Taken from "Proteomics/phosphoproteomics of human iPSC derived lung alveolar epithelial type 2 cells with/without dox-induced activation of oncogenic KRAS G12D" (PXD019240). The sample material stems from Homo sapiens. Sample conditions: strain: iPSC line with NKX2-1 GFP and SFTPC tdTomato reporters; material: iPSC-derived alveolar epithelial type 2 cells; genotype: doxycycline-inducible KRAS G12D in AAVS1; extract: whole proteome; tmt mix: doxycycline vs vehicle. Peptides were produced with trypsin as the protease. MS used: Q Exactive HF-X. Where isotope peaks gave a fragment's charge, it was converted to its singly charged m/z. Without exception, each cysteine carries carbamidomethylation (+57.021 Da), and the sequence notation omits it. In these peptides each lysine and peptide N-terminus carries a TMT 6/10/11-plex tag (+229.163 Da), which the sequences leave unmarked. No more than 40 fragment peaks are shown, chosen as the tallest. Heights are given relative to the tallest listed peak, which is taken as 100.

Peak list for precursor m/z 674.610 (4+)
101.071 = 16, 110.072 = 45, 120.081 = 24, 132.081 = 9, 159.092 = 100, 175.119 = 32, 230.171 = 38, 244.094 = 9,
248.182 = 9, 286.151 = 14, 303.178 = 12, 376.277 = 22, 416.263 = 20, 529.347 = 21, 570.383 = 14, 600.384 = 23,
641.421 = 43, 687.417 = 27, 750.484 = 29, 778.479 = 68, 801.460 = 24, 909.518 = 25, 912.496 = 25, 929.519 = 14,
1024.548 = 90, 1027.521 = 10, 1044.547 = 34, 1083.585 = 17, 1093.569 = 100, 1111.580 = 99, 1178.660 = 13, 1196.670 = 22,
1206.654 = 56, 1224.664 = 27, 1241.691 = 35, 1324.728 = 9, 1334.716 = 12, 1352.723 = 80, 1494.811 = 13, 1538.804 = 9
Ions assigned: 101.071 imm(Q) | 110.072 imm(H) | 159.092 imm(W) | 175.119 y1 | 230.171 whole tag | 244.094 int(DQ) | 286.151 y2-17 | 303.178 y2 | 416.263 y3 | 529.347 y4 | 570.383 b3 | 600.384 y5 | 641.421 b4 | 687.417 y6 | 750.484 a5 | 778.479 b5 | 801.460 y7 | 909.518 b6 | 912.496 y8-17 | 929.519 y8 | 1024.548 b7 | 1027.521 y9-17 | 1044.547 y9 | 1083.585 a8 | 1093.569 b8-18 | 1111.580 b8 | 1196.670 a9 | 1206.654 b9-18 | 1224.664 b9 | 1324.728 a10 | 1334.716 b10-18 | 1352.723 b10 | 1538.804 b11
Suggested sequence: ILNAHMDSLQWIDQNSALLQR
Probability: 99%
Close rivals: none in contention
Modified residues: only the fixed ones | Calculated mass: 2694.4115 Da | Cleavages seen: 18 of 20 | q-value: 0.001 | Residues whose order the peaks leave open: I1-N3